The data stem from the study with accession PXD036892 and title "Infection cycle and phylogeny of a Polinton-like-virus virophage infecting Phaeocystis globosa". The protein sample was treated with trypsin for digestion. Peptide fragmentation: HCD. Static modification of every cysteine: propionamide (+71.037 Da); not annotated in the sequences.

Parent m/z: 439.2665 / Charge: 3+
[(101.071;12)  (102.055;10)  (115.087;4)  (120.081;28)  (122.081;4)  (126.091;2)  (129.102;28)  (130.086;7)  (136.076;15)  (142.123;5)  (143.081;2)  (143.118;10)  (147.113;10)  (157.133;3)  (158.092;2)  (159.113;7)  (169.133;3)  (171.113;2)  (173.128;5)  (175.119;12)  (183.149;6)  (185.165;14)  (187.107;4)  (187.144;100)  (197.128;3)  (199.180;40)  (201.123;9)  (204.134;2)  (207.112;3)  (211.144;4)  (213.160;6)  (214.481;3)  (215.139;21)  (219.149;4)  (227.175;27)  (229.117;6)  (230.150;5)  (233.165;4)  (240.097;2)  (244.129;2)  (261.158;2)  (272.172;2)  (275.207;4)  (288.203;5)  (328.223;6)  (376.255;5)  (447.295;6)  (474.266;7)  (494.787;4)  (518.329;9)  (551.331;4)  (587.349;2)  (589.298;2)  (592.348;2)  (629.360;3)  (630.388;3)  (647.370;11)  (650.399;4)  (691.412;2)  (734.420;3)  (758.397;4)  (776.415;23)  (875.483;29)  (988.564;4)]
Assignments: imm E = 102.055, int AA-CO = 115.087, y1-H2O = 129.102, y1-NH3 = 130.086, int AA = 143.081, y1 = 147.113, int LV-CO = 185.165, a2 = 187.144, b2-H2O = 197.128, int IL-CO = 199.180, int VE-CO = 201.123, int LV = 213.160, b2 = 215.139, int IL = 227.175, int VE = 229.117, int TK = 230.150, int AAT = 244.129, y2 = 275.207, b3 = 328.223, y3 = 376.255, y4 = 447.295, y9++ = 494.787, y5 = 518.329, y10++ = 551.331, y6-H2O = 629.360, y6 = 647.370, y7-H2O = 758.397, y7 = 776.415, y8 = 875.483, y9 = 988.564
Best hit: TILLVEEAATKK
ID confidence: near certain, 99%
Alternative assignments: none close
Chemical formula: C59H106N14O19
Backbone bonds with an ion: 10 of 11
Measured neutral mass: 1314.778 Da
Order taken from the database: T1-I2